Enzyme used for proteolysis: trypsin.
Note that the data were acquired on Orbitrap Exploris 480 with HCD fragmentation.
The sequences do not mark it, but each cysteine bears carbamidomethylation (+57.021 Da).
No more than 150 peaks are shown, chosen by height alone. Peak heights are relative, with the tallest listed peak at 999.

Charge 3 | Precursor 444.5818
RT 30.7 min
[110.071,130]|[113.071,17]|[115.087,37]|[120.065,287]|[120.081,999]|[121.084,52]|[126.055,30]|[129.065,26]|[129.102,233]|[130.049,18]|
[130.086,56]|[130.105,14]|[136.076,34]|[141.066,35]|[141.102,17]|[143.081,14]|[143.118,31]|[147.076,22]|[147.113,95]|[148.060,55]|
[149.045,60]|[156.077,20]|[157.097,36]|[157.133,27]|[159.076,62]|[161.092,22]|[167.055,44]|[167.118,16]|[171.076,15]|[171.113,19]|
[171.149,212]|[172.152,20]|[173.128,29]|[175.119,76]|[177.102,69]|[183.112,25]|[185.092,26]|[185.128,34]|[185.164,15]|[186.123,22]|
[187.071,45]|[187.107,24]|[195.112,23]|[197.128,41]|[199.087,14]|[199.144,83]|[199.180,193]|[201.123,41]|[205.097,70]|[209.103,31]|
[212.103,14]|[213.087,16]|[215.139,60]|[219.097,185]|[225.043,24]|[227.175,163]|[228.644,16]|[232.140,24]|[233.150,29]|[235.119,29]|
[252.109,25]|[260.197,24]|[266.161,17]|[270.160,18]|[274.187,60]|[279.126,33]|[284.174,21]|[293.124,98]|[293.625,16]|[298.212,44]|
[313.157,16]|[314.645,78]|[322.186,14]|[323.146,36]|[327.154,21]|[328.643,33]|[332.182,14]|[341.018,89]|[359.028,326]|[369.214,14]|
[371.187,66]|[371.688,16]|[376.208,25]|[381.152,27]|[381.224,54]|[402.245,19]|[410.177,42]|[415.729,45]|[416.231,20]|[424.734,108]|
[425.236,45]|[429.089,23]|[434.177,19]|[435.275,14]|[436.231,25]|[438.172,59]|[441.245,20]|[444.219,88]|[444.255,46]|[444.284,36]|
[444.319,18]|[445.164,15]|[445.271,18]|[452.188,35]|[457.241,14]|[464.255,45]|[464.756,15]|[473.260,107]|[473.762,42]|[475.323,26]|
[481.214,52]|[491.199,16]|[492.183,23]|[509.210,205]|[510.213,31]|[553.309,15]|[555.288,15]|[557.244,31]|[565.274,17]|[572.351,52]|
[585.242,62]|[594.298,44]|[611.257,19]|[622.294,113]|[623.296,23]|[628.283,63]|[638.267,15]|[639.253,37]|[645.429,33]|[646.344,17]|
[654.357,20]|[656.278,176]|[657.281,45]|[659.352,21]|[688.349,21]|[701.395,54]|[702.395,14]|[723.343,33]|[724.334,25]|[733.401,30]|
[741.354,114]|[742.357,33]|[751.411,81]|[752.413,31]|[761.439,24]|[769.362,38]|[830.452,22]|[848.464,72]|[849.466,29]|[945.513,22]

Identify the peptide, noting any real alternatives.
#1 VVTSPPPTTAPHK, 99%

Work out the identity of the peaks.
  129.102 y1-H2O
  171.149 a2
  110.071 imm H
  424.734 y8 2+
  473.260 y9 2+
  147.113 y1
  199.144 b2
  751.411 y7
  848.464 y8
  130.086 y1-NH3
  381.224 y3
  425.236 y8 2+ 13C
  464.255 y9-H2O 2+
  415.729 y8-H2O 2+
  473.762 y9 2+ 13C
  752.413 y7 13C
  733.401 y7-H2O
  849.466 y8 13C
  376.208 y7 2+
  945.513 y9
  830.452 y8-H2O
  284.174 y2
  416.231 y8-H2O 2+ 13C
  654.357 y6
  172.152 a2 13C
  266.161 y2-H2O
  464.756 y9-H2O 2+ 13C
  553.309 y5
  369.214 b4-H2O
  130.105 y1-H2O 13C

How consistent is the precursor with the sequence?
Compared with the calculated m/z (444.5821), the error amounts to -0.7 ppm.

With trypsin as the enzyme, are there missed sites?
No missed cleavages.